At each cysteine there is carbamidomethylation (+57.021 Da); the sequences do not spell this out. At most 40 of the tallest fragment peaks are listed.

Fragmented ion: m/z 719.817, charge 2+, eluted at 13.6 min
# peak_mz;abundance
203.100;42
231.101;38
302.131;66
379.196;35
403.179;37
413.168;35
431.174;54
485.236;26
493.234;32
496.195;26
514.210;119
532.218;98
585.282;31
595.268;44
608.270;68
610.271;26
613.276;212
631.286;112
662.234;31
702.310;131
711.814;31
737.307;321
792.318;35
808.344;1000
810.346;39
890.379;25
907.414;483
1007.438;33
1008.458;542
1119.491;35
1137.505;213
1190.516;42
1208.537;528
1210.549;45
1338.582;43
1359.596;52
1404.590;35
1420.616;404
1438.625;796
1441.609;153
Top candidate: TEAETVAEDNMTK
Probability correct: 99%
Intensity explained: 81%; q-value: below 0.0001; Protein: OPA3-like protein (PDIGIT_LOCUS4514, A0A9W4U8V5); Location: 87-99; Species: Periconia digitata; Stretches of unproven order: T1-E2, M11-K13
What each peak is:
y3 379.196
y4 493.234
y5 608.270
y6 737.307
y7 808.344
y8 907.414
y9 1008.458
y10 1137.505
y11 1208.537
b2 231.101
b3 302.131
b4 431.174
b5 532.218
b6 631.286
y8-NH3 890.379
y10-H2O 1119.491
y11-H2O 1190.516
b4-H2O 413.168
b5-H2O 514.210
b6-H2O 613.276
a2 203.100
a4 403.179
precursor 1438.625

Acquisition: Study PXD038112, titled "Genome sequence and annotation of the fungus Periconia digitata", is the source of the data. The sample analysed here came from Periconia digitata. Recorded for this sample: strain: Y3 (CNCM I-4278); material: mycelium. Peptides were produced with trypsin as the protease. The mass spectrometer was timsTOF Pro.